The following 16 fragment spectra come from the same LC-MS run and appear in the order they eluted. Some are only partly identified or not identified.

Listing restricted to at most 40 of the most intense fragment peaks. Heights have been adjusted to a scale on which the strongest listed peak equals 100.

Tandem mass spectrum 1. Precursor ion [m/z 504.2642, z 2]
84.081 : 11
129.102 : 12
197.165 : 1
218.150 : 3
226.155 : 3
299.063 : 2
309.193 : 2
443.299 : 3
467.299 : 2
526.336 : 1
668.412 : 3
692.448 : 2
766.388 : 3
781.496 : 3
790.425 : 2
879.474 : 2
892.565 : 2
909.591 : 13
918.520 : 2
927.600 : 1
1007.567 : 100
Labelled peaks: nothing assigned
Call: unidentified

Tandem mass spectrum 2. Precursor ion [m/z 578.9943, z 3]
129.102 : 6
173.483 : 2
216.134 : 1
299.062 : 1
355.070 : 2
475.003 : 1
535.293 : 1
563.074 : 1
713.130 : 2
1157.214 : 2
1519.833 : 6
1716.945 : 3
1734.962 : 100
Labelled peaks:
- b2, 216.13
- y13, 1519.83
- prec, 1734.96
Call: SKKDKNTDTLSKKEL (prob. 50%) or KSTLEKAIGSLKEVMT (prob. 5%)
Different peptides fit this precursor.

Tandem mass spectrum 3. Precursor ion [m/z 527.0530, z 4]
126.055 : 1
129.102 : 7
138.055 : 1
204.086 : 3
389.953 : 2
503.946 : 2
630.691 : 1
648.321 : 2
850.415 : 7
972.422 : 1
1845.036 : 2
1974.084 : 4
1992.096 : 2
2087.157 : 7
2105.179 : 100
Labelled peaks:
- y16+++, 630.69
- b16, 1845.04
- b17, 1974.08
- prec, 2105.18
Call: SKKDKNTDTLSKKELKEL (prob. 45%)

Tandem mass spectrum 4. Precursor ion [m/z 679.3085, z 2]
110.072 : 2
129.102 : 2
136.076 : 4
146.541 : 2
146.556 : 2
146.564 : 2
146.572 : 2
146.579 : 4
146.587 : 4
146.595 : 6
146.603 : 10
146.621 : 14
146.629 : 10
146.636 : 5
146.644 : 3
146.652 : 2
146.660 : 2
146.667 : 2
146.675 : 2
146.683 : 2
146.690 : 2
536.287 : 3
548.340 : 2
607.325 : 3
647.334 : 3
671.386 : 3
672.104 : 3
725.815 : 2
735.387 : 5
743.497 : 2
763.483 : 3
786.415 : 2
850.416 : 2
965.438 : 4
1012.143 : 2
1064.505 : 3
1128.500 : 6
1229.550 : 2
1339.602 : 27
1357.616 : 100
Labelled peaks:
- imm. Y, 136.08
- y4, 536.29
- y5, 607.33
- y7-CH4SO, 671.39
- y7, 735.39
- y8-CH4SO, 786.42
- y8, 850.42
- y9, 965.44
- y10-CH4SO, 1064.51
- y10, 1128.50
- y11, 1229.55
- prec, 1357.62
Call: QTYDDGAATRLM(ox) (prob. 90%)

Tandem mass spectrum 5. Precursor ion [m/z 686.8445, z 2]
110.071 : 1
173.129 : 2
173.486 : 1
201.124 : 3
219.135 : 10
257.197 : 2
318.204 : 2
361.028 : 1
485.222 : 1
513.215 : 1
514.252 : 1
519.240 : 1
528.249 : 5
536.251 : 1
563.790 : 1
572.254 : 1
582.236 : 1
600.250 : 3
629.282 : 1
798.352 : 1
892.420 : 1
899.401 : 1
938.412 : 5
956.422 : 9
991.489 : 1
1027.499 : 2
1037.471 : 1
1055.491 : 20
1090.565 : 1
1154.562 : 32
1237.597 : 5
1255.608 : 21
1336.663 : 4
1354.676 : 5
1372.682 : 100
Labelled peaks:
- imm. H, 110.07
- y2-H2O, 201.12
- y2, 219.14
- y3, 318.20
- a4, 485.22
- b4, 513.22
- b10-H2O++, 519.24
- b10++, 528.25
- b5-CH4SO, 536.25
- a5, 572.25
- b5-H2O, 582.24
- b5, 600.25
- b7, 798.35
- b9-CH4SO, 892.42
- b8, 899.40
- b9-H2O, 938.41
- b9, 956.42
- b10-CH4SO, 991.49
- a10, 1027.50
- b10-H2O, 1037.47
- b10, 1055.49
- b11-CH4SO, 1090.57
- b11, 1154.56
- b12-H2O, 1237.60
- b12, 1255.61
- prec, 1372.68
Call: IM(ox)DHSPTTGVVTV (prob. 99%)

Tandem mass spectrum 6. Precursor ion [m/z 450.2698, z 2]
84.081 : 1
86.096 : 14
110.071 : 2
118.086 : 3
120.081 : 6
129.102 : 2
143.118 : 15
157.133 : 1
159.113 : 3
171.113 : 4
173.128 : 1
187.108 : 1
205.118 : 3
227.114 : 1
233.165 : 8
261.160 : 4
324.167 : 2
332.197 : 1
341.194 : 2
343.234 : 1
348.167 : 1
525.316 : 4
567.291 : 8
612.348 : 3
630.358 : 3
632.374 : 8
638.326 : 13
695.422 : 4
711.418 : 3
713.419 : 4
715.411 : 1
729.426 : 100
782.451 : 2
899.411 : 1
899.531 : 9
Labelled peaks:
- imm. L/I, 86.10
- y1, 118.09
- a2, 143.12
- b2, 171.11
- y2-H2O, 187.11
- y2, 205.12
- PSR internal, 341.19
- PSRIA internal, 525.32
- PSRIAS internal, 612.35
- y6, 632.37
- b7, 695.42
- y7-H2O, 711.42
- y7, 729.43
- b8, 782.45
- prec, 899.53
Call: GLPSRIASV (prob. 65%) or AVPGLTRSV (prob. 20%)
Different peptides fit this precursor.

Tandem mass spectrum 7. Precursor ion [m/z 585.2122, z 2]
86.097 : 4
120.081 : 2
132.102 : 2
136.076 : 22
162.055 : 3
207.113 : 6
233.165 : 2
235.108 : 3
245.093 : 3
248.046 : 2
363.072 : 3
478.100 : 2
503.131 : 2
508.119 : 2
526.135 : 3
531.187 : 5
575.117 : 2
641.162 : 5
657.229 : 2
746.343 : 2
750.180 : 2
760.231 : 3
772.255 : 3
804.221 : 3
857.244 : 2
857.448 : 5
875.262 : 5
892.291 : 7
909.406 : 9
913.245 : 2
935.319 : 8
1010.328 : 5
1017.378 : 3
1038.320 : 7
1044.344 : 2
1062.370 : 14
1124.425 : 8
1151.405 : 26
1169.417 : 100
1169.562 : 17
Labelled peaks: nothing assigned
Call: unidentified

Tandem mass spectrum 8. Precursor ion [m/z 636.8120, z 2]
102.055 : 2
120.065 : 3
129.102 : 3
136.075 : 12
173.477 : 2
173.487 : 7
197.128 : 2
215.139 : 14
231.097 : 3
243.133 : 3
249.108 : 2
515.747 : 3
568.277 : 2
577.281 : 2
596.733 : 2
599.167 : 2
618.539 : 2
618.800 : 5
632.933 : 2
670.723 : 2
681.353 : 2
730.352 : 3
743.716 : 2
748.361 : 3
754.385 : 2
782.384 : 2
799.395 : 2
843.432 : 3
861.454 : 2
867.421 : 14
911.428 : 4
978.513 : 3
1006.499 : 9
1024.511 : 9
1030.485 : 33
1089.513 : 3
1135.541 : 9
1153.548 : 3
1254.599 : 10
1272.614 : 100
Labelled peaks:
- a1, 102.06
- y1, 120.07
- imm. Y, 136.08
- a2, 215.14
- y2-H2O, 231.10
- b2, 243.13
- y2, 249.11
- y8++, 515.75
- b9-H2O++, 568.28
- b9++, 577.28
- y5, 681.35
- b6-H2O, 730.35
- b6, 748.36
- b7-H2O, 843.43
- b7, 861.45
- y7, 867.42
- b8-H2O, 1006.50
- b8, 1024.51
- y8, 1030.49
- b9-H2O, 1135.54
- b9, 1153.55
- prec, 1272.61
Call: EIYGERLYET (prob. 98%)

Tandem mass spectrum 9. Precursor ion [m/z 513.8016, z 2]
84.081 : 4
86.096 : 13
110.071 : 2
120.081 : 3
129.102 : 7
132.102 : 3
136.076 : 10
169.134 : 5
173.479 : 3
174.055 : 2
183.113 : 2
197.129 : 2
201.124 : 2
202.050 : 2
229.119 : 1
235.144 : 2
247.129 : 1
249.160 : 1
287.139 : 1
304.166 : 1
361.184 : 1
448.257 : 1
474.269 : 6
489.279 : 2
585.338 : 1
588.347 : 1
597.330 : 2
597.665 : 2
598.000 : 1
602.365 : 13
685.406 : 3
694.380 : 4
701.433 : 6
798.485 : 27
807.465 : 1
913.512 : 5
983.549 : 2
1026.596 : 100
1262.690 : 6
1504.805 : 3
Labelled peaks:
- imm. K-NH3, 84.08
- imm. L/I, 86.10
- y1, 132.10
- a2, 201.12
- b2, 229.12
- b8++, 448.26
- y4, 474.27
- y5-NH3, 585.34
- y5, 602.37
- y6, 701.43
- y7, 798.49
- y8, 913.51
- prec, 1026.60
Call: LDPVKGERL (prob. 99%)

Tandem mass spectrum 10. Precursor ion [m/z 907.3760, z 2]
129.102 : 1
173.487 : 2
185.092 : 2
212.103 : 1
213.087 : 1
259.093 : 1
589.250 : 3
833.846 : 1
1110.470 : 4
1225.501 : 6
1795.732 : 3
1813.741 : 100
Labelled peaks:
- a2, 185.09
- b2, 213.09
- y2-H2O, 259.09
- y5, 589.25
- b15++, 833.85
- b10, 1110.47
- b11, 1225.50
- prec, 1813.74
Call: DPSDDTKGFFDPNTEE (prob. 90%)

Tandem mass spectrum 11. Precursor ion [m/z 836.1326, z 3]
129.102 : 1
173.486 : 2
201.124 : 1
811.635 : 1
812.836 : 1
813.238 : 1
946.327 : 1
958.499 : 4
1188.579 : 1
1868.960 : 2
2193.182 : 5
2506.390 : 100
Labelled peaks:
- b2, 201.12
- y8, 958.50
- y10, 1188.58
- y16, 1868.96
- y19, 2193.18
- prec, 2506.39
Call: SLLPVKPVEIEIETPEQAKTRE (prob. 60%)

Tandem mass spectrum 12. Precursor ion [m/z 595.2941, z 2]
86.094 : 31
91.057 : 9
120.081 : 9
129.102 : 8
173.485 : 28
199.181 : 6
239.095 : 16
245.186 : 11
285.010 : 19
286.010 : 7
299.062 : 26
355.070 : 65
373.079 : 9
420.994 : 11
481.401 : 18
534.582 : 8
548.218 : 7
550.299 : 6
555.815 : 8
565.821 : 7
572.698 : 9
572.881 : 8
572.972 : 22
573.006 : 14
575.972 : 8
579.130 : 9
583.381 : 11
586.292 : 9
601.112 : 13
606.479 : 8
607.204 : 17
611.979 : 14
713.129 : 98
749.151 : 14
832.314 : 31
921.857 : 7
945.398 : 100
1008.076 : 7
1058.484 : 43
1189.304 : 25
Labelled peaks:
- imm. L/I, 86.09
- y2, 245.19
- y6, 583.38
- prec-H2O++, 586.29
- b5, 607.20
- b8, 832.31
- b9, 945.40
- b10, 1058.48
Call: SM(ox)EQDPGALLL (prob. 80%)

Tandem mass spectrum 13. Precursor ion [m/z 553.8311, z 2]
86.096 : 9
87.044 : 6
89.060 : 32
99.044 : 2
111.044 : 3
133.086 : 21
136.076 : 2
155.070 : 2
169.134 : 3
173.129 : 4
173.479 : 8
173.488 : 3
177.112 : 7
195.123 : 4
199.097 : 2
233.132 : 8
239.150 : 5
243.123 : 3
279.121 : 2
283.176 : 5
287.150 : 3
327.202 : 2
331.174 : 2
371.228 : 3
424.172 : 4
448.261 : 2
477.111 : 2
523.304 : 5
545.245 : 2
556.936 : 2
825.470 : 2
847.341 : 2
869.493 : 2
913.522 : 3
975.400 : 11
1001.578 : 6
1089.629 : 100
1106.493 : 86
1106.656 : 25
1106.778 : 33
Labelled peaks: nothing assigned
Call: no reliable match

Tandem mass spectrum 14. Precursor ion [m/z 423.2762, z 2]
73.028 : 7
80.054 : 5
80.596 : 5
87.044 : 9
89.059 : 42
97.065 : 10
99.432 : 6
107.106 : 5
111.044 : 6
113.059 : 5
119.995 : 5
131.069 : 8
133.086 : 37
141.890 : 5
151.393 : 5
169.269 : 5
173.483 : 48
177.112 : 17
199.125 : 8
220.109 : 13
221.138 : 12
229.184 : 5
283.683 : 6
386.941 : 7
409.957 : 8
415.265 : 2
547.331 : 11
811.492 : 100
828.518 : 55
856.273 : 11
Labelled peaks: nothing assigned
Call: none found

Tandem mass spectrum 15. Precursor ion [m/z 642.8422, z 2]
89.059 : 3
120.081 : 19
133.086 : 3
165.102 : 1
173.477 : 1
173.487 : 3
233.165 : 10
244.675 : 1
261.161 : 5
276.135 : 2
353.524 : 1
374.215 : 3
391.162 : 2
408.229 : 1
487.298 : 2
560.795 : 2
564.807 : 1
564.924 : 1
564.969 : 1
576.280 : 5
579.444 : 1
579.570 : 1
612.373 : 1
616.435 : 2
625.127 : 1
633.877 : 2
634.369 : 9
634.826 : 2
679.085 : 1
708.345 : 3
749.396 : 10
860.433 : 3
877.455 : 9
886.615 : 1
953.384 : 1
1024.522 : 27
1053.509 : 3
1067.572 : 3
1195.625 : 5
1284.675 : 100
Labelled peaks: nothing assigned
Call: not identified

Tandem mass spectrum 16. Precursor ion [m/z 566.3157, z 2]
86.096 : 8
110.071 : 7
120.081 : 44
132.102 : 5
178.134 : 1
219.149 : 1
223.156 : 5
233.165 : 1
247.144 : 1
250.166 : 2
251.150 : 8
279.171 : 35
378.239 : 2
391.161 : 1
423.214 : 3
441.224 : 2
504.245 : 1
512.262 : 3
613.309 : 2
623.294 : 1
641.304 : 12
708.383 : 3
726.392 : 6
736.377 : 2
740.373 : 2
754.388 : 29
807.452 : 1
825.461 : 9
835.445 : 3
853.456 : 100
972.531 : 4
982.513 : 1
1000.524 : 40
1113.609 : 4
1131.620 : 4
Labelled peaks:
- imm. L/I, 86.10
- imm. H, 110.07
- imm. F, 120.08
- a2, 223.16
- b2, 251.15
- y2, 279.17
- y3, 378.24
- a7, 726.39
- b7-H2O, 736.38
- b7, 754.39
- a8, 825.46
- b8-H2O, 835.45
- b8, 853.46
- prec, 1131.62
Call: HIVAFDAVLF (prob. 80%) or DPNGTRLVFI (prob. 10%)
Different peptides fit this precursor.

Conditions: Biological source: Homo sapiens. The sample: run type: fraction series; strain: SK-N-MC expressing HLA-A*02:01; material: cells; health: Ewing sarcoma; treatment: untreated; extract: HLA class I peptides (bb7.2 immunoprecipitation); fraction: 7. Was there a digestion step? No, the peptides were measured without protease treatment. The mass spectrometer used for acquisition was Orbitrap Fusion.